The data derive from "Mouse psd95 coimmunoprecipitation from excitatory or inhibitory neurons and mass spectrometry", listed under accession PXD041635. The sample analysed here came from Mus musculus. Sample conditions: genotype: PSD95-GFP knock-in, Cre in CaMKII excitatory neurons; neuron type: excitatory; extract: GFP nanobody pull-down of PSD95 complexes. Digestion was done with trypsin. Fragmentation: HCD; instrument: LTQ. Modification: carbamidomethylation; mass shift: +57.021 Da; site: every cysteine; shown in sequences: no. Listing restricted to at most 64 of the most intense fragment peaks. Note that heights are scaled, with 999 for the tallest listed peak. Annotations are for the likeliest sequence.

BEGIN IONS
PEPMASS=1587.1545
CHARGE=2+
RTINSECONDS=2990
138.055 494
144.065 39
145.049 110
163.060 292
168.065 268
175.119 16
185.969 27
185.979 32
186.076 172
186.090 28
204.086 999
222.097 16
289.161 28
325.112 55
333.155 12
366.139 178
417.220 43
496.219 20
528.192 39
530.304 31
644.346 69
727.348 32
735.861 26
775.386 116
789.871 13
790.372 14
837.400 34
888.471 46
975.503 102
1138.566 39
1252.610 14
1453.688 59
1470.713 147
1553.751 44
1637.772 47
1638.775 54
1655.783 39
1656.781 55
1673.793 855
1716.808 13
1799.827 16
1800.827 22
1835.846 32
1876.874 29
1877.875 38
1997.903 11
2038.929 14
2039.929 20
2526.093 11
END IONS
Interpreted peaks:
HexNAc fragment 138.06
HexNAc fragment 144.07
HexNAc-2H2O 168.07
y1 175.12
HexNAc-H2O 186.08
HexNAc 204.09
y2 289.16
b3 333.16
HexHexNAc 366.14
y3 417.22
b4 496.22
Hex2HexNAc 528.19
y4 530.30
y5 644.35
Y0++ 735.86
y6 775.39
Y1++ 837.40
y7 888.47
y8 975.50
y9 1138.57
y10 1252.61
Y0 1470.71
Y1 1673.79
Y2 1876.87
Y2 13C 1877.88
Y3 2038.93
Y3 13C 2039.93
Peptide: FAN[+1702.5813]YSIMNLQNR
Conf.: probable
Formula: C128H205N21O69S
Calculated mass: 3172.2899 Da
Backbone bonds with an ion: 10 of 11
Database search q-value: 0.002
Residues the ladder does not order: F1-A2